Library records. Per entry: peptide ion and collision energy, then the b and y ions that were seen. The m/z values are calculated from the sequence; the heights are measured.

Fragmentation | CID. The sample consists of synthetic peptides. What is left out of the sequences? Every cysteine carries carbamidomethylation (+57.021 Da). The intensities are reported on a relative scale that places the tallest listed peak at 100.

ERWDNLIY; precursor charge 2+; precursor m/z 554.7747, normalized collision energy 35
182.0812	37	y1
286.1510	2	b2
294.1323	3	b4(2+)
295.1652	12	y2
407.6957	12	b6(2+)
408.2493	6	y3
464.2378	100	b7(2+)
472.2303	3	b3
490.2534	1	y7(2+)
522.2922	4	y4
587.2573	2	b4
701.3002	4	b5
814.3842	44	b6
823.3985	2	y6
927.4683	97	b7

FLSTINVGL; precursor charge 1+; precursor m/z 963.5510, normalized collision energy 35
348.1918	1	b3
402.2347	3	y4
449.2395	2	b4
515.3188	10	y5
562.3235	14	b5
616.3665	4	y6
676.3665	13	b6
703.3985	8	y7
775.4349	100	b7
832.4564	19	b8

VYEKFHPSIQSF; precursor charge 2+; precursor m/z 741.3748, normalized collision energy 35
253.1183	4	y2
263.1390	9	b2
381.1768	7	y3
392.1816	6	b3
402.7056	2	b6(2+)
408.2060	2	y7(2+)
451.2320	5	b7(2+)
494.2609	6	y4
520.2766	6	b4
545.7877	3	y9(2+)
551.2900	4	b9(2+)
581.2930	3	y5
610.3090	19	y10(2+)
615.3193	38	b10(2+)
658.8353	65	b11(2+)
667.3450	32	b5
678.3457	100	y6
691.8406	22	y11(2+)
804.4039	95	b6
815.4046	11	y7
901.4567	8	b7
962.4730	13	y8
988.4887	5	b8
1090.5680	7	y9
1101.5728	23	b9
1219.6106	9	y10
1229.6313	6	b10

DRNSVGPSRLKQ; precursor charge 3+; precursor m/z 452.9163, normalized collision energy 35
147.0764	12	y1
237.1088	6	b4(2+)
272.1353	14	b2
275.1714	2	y2
364.7243	26	y6(2+)
386.1783	3	b3
393.2350	31	y7(2+)
442.7693	3	y8(2+)
473.2103	22	b4
485.2467	11	b9(2+)
486.2853	2	y9(2+)
541.7887	12	b10(2+)
543.3067	3	y10(2+)
544.3566	6	y4
572.2787	26	b5
605.8362	100	b11(2+)
629.3002	19	b6
631.3886	6	y5
728.4413	12	y6
785.4628	20	y7

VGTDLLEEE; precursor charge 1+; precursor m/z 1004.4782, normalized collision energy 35
373.1718	8	b4
406.1456	3	y3
486.2558	15	b5
519.2297	15	y4
599.3399	47	b6
632.3137	14	y5
728.3825	70	b7
747.3407	3	y6
848.3884	6	y7
857.4251	100	b8
905.4099	3	y8

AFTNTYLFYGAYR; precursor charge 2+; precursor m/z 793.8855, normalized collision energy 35
320.1605	3	b3
338.1823	9	y2
409.2194	7	y3
434.2034	2	b4
466.2408	41	y4
535.2511	10	b5
629.3042	46	y5
684.8328	20	y11(2+)
698.3144	16	b6
758.3670	4	y12(2+)
776.3726	100	y6
811.3985	7	b7
889.4567	70	y7
958.4669	12	b8
1052.5200	39	y8
1121.5303	13	b9
1153.5676	11	y9
1178.5516	3	b10
1249.5887	9	b11
1267.6106	8	y10
1368.6583	8	y11
1412.6521	4	b12

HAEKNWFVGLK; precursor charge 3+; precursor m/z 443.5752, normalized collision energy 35
147.1128	15	y1
159.1128	8	y3(2+)
169.5766	4	b3(2+)
209.1033	35	b2
233.6241	3	b4(2+)
260.1969	4	y2
282.1812	47	y5(2+)
290.6455	9	b5(2+)
317.2183	28	y3
338.1459	12	b3
375.2209	37	y6(2+)
383.6852	30	b6(2+)
416.2867	66	y4
432.2423	47	y7(2+)
457.2194	11	b7(2+)
466.2408	33	b4
496.2898	12	y8(2+)
506.7536	9	b8(2+)
535.2643	5	b9(2+)
560.8111	25	y9(2+)
563.3552	100	y5
580.2838	6	b5
591.8063	32	b10(2+)
596.3297	46	y10(2+)
749.4344	47	y6
766.3631	4	b6
863.4774	9	y7
913.4315	2	b7
991.5724	1	y8

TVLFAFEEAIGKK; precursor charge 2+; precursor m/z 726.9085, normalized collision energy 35
275.2078	1	y2
314.2074	10	b3
332.2292	9	y3
445.3133	5	y4
461.2758	5	b4
496.7742	6	y9(2+)
516.3504	9	y5
532.3130	3	b5
570.3084	29	y10(2+)
626.8505	100	y11(2+)
645.3930	15	y6
653.8557	2	b12(2+)
676.3846	7	y12(2+)
679.3813	3	b6
774.4356	19	y7
808.4240	4	b7
921.5040	50	y8
937.4666	2	b8
992.5411	50	y9
1008.5037	6	b9
1121.5878	6	b10
1139.6095	35	y10
1178.6093	2	b11
1252.6936	19	y11
1306.7042	2	b12

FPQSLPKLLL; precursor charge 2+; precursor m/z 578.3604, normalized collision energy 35
245.1284	25	b2
292.2125	2	y5(2+)
348.7545	1	y6(2+)
358.2700	4	y3
373.1870	11	b3
392.2706	2	y7(2+)
399.7291	4	b7(2+)
456.2711	28	b8(2+)
460.2191	8	b4
486.3650	8	y4
504.8262	98	y9(2+)
512.8131	100	b9(2+)
583.4178	24	y5
670.3559	3	b6
696.5018	16	y6
783.5339	36	y7
798.4509	13	b7
911.5924	45	y8
1008.6452	2	y9
1024.6190	22	b9

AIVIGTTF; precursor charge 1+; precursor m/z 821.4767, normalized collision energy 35
267.1339	3	y2
284.1969	12	b3
368.1816	2	y3
397.2809	22	b4
425.2031	3	y4
454.3024	17	b5
538.2871	100	y5
555.3501	53	b6
637.3555	34	y6
656.3978	93	b7

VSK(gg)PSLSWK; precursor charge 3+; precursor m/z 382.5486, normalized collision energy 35
147.1128	3	y1
187.1077	18	b2
210.6157	7	y3(2+)
215.1264	15	b3(2+)
263.6528	18	b4(2+)
267.1577	17	y4(2+)
307.1689	11	b5(2+)
333.1921	8	y2
359.2001	100	y6(2+)
363.7109	100	b6(2+)
407.2269	3	b7(2+)
420.2242	94	y3
429.2456	31	b3
480.2691	74	y7(2+)
500.2665	3	b8(2+)
523.7851	100	y8(2+)
526.2984	1	b4
533.3082	40	y4
613.3304	7	b5
620.3402	14	y5
717.3930	19	y6
726.4145	2	b6

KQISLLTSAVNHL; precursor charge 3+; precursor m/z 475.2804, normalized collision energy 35
269.1608	6	y2
320.6743	18	y6(2+)
342.2262	12	b6(2+)
370.2449	6	b3
371.1981	30	y7(2+)
383.2037	18	y3
392.7500	27	b7(2+)
427.7402	33	y8(2+)
436.2660	9	b8(2+)
457.2769	6	b4
482.2722	73	y4
484.2822	3	y9(2+)
521.3188	21	b10(2+)
553.3093	24	y5
570.3610	12	b5
640.3413	27	y6
646.8697	100	b12(2+)
648.3695	85	y12(2+)
683.4450	18	b6
741.3890	9	y7
784.4927	9	b7

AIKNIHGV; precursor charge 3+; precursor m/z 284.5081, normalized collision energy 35
157.1153	23	b3(2+)
175.1077	2	y2
185.1284	8	b2
213.1290	1	y4(2+)
312.1666	3	y3
334.1979	100	y6(2+)
339.2083	2	b6(2+)
367.7190	3	b7(2+)
390.7400	60	y7(2+)
425.2507	1	y4

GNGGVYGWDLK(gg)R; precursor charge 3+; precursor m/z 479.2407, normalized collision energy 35
172.0717	5	b2
175.1190	4	y1
209.1321	2	y2(2+)
229.0931	3	b3
265.6741	9	y3(2+)
323.1876	18	y4(2+)
385.1830	2	b5
416.2272	4	y5(2+)
417.2568	12	y2
444.7379	31	y6(2+)
526.2696	100	y7(2+)
530.3409	9	y3
548.2463	1	b6
575.8038	31	y8(2+)
604.3146	20	y9(2+)
605.2678	7	b7
631.3016	1	b11(2+)
632.8253	74	y10(2+)
645.3679	10	y4
689.8467	5	y11(2+)
888.4686	3	y6